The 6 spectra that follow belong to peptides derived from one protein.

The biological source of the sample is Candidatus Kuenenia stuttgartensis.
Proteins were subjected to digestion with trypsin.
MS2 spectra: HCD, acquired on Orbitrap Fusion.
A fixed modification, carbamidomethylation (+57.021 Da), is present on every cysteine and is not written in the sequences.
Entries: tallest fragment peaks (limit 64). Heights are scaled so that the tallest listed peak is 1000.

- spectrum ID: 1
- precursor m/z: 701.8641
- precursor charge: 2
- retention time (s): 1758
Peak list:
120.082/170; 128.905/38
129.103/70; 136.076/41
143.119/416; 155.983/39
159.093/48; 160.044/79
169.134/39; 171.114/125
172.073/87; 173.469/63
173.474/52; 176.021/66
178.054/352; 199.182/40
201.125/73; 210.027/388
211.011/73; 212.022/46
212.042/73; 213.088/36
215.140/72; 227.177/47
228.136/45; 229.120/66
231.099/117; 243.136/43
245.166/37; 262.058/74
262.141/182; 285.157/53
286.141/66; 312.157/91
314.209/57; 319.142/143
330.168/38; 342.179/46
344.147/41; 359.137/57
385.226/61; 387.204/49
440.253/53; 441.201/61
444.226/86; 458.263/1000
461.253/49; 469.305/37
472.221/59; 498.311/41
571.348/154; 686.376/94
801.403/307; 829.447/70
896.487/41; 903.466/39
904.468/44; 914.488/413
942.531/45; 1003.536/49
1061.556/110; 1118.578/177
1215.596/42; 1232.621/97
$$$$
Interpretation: GINGFLDDIPVDK (very high, 99%)
Interpreted peaks: 120.082: immonium F; 129.103: y1-18; 143.119: a2; 171.114: b2; 172.073: int. NG; 201.125: int. LD-28; 228.136: int. IN; 229.120: int. LD; 262.141: y2; 285.157: b3; 312.157: int. PVD; 319.142: int. NGF; 342.179: b4; 344.147: int. LDD; 440.253: y4-18; 441.201: int. DDIP; 458.263: y4; 472.221: b5-17; 571.348: y5; 686.376: y6; 801.403: y7; 914.488: y8; 1061.556: y9; 1118.578: y10; 1215.596: y11-17; 1232.621: y11

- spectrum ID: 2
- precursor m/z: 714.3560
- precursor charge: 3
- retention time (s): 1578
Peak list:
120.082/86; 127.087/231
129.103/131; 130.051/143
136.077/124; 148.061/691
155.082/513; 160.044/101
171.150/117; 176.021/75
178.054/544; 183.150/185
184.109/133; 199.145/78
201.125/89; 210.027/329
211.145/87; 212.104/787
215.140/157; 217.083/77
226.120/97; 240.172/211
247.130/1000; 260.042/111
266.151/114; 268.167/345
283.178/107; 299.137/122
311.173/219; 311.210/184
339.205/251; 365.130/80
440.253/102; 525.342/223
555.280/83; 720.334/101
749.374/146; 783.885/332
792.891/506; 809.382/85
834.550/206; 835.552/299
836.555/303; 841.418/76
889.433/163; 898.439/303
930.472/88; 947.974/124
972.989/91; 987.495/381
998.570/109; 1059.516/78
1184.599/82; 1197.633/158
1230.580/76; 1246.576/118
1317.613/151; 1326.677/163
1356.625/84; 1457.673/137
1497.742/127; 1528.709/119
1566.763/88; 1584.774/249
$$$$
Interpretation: GPIATDEFRPIEGNSPNVVE (very high, 99%)
Interpreted peaks: 120.082: immonium F; 127.087: a2; 130.051: y1-18; 148.061: y1; 155.082: b2; 171.150: int. VV-28; 183.150: int. PI-28; 184.109: int. PN-28; 199.145: int. VV; 211.145: int. PI; 212.104: int. PN; 217.083: int. TD; 240.172: a3; 247.130: y2; 268.167: b3; 299.137: int. NSP; 311.173: int. PNV; 311.210: a4; 339.205: b4; 440.253: b5; 555.280: b6; 749.374: b14^2; 783.885: b15-18^2; 792.891: b15^2; 841.418: b16^2; 889.433: b17-18^2; 898.439: b17^2; 947.974: b18^2; 987.495: b9; 1197.633: b11; 1326.677: b12; 1497.742: b14; 1566.763: b15-18; 1584.774: b15

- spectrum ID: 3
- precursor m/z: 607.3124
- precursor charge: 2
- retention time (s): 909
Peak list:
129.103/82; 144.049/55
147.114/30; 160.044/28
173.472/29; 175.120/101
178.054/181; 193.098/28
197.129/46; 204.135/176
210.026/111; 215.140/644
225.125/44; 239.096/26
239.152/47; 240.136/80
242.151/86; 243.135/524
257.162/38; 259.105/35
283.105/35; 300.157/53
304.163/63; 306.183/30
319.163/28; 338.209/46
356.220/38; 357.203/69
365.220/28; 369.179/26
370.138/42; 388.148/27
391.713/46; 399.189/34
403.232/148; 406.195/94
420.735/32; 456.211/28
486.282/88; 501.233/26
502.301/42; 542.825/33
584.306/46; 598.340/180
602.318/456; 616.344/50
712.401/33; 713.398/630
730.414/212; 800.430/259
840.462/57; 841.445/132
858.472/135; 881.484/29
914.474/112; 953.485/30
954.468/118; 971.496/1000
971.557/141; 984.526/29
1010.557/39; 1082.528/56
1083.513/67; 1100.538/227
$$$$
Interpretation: IEGNSPNVVER (very high, 99%)
Interpreted peaks: 175.120: y1; 215.140: a2; 225.125: b2-18; 243.135: b2; 259.105: int. GNS; 300.157: b3; 304.163: y2; 357.203: y6^2; 388.148: int. EGNS; 391.713: y7-18^2; 403.232: y3; 501.233: b5; 502.301: y4; 616.344: y5; 713.398: y6; 800.430: y7; 914.474: y8; 953.485: y9-18; 954.468: y9-17; 971.496: y9; 1082.528: y10-18; 1083.513: y10-17; 1100.538: y10

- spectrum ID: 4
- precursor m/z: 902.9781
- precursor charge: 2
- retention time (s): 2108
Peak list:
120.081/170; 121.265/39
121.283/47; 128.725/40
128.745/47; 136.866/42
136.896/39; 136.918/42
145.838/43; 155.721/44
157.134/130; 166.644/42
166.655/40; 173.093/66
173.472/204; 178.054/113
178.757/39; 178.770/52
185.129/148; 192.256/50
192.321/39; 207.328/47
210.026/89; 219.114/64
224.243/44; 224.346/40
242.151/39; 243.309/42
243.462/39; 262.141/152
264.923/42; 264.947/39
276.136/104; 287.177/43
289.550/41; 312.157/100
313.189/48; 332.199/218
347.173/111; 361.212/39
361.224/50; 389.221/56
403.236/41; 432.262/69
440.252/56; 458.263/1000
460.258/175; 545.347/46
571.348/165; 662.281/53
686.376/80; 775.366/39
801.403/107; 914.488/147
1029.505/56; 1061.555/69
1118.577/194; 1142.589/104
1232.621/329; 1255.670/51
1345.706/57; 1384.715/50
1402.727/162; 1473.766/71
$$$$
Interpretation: AIFAGINGFLDDIPVDK (very high, 99%)
Interpreted peaks: 120.081: immonium F; 157.134: a2; 185.129: b2; 219.114: int. FA; 242.151: int. AGI; 262.141: y2; 276.136: int. FAG; 312.157: int. PVD; 332.199: b3; 361.212: y3; 389.221: int. IFAG; 403.236: b4; 432.262: a5; 440.252: y4-18; 458.263: y4; 460.258: b5; 571.348: y5; 686.376: y6; 801.403: y7; 914.488: y8; 1061.555: y9; 1118.577: y10; 1232.621: y11; 1345.706: y12; 1384.715: y13-18; 1402.727: y13; 1473.766: y14

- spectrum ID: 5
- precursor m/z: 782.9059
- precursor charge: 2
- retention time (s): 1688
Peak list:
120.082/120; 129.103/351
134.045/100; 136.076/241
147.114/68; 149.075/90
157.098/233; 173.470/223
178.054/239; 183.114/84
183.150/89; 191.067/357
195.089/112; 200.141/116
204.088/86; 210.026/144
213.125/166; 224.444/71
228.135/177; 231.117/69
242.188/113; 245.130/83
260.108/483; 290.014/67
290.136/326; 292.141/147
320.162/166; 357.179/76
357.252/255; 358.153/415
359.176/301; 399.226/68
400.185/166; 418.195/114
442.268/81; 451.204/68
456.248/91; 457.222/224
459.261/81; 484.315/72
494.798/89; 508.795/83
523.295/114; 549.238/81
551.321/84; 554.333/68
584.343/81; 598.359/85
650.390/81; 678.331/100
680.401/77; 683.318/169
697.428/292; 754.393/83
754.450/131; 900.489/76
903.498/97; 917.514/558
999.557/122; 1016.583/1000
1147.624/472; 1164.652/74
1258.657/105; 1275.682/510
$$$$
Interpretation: LKLENVGYVMQVGD (very high, 98%)
Interpreted peaks: 129.103: int. VG-28; 134.045: y1; 136.076: immonium Y; 157.098: int. VG; 191.067: y2; 200.141: int. QV-28; 228.135: int. QV; 231.117: int. VM; 242.188: b2; 260.108: int. MQ; 290.136: y3; 320.162: int. VGY; 357.179: int. LEN; 359.176: int. VMQ; 400.185: y4-18; 418.195: y4; 451.204: int. GYVM; 456.248: int. LENV; 459.261: b8^2; 484.315: b4; 508.795: b9^2; 549.238: y5; 598.359: b5; 680.401: b6-17; 697.428: b6; 754.450: b7; 900.489: b8-17; 917.514: b8; 999.557: b9-17; 1016.583: b9; 1147.624: b10; 1258.657: b11-17; 1275.682: b11

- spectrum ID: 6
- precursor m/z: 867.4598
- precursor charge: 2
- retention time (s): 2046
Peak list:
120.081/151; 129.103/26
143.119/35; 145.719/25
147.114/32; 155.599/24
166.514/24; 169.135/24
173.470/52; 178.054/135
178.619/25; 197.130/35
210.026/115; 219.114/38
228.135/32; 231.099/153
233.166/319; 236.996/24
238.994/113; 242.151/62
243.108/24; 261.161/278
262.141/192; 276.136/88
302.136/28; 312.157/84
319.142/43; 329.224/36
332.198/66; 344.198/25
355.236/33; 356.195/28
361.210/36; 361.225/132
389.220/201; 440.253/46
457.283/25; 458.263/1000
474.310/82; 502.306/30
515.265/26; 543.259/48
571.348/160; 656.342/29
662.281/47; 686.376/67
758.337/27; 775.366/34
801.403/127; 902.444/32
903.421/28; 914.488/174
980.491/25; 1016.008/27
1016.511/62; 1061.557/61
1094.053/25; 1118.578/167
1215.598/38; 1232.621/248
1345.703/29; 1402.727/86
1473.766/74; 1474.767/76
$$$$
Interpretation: IFAGINGFLDDIPVDK (very high, 99%)
Interpreted peaks: 120.081: immonium F; 129.103: y1-18; 147.114: y1; 169.135: int. PV-28; 197.130: int. PV; 219.114: int. FA; 228.135: int. IN; 233.166: a2; 242.151: int. AGI; 261.161: b2; 262.141: y2; 276.136: int. FAG; 312.157: int. PVD; 319.142: int. NGF; 332.198: b3; 356.195: int. AGIN; 361.210: y3; 361.225: a4; 389.220: b4; 440.253: y4-18; 458.263: y4; 474.310: a5; 502.306: b5; 571.348: y5; 656.342: b7-17; 686.376: y6; 801.403: y7; 914.488: y8; 1061.557: y9; 1118.578: y10; 1215.598: y11-17; 1232.621: y11; 1345.703: y12; 1402.727: y13; 1473.766: y14; 1474.767: y14 isotope

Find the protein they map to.
ATP synthase subunit alpha (atpA, Q1Q3H2, Kuenenia stuttgartiensis).

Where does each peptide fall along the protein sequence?
LKLENVGYVMQVGD (23-36), GPIATDEFRPIEGNSPNVVE (119-138), IEGNSPNVVER (129-139), AIFAGINGFLDDIPVDK (436-452), IFAGINGFLDDIPVDK (437-452), GINGFLDDIPVDK (440-452).

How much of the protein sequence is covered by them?
Sequence coverage: 52/504 residues, 10%.